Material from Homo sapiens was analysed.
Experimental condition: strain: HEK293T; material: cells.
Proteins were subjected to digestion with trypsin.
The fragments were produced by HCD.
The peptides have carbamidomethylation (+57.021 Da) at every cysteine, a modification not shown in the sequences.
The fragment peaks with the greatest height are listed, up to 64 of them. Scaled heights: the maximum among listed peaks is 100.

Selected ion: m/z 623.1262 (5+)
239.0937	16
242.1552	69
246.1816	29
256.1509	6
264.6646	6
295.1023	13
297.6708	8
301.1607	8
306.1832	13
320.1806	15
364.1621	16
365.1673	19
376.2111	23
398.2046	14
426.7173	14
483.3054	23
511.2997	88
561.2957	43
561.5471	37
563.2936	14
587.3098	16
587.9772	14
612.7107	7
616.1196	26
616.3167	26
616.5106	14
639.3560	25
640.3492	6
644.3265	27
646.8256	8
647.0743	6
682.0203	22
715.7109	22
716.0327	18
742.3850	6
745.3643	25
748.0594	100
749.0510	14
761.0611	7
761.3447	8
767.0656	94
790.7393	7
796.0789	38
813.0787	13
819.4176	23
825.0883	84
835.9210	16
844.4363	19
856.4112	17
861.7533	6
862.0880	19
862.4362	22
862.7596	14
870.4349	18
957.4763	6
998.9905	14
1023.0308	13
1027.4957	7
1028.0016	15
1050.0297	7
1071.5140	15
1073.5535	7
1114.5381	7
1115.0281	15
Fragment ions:
m/z 246.1816: y2
m/z 844.4363: y13^2
m/z 563.2936: y13^3
m/z 644.3265: y15^3
m/z 682.0203: y16^3
m/z 715.7109: y17^3
m/z 748.0594: y18^3
m/z 767.0656: y19^3
m/z 796.0789: y20^3
m/z 825.0883: y21^3
m/z 301.1607: b3
m/z 511.2997: b5
m/z 256.1509: b5^2
m/z 639.3560: b6
m/z 320.1806: b6^2
m/z 870.4349: b9
m/z 640.3492: y10-H2O^2
m/z 835.9210: y13-NH3^2
m/z 957.4763: y15-NH3^2
m/z 398.2046: b8-H2O^2
m/z 426.7173: b9-H2O^2
m/z 646.8256: b13-NH3^2
m/z 483.3054: a5
Sequences that fit:
#1 SRGPIQSSGPTIQDYLNRPRPTWEEVK, probable
Elemental formula: C136H215N41O43 | Explained intensity: 51% | Order not fixed by the main ion series: S1-G3, P4-I5, Q13-D14, Y15-E25, V26-K27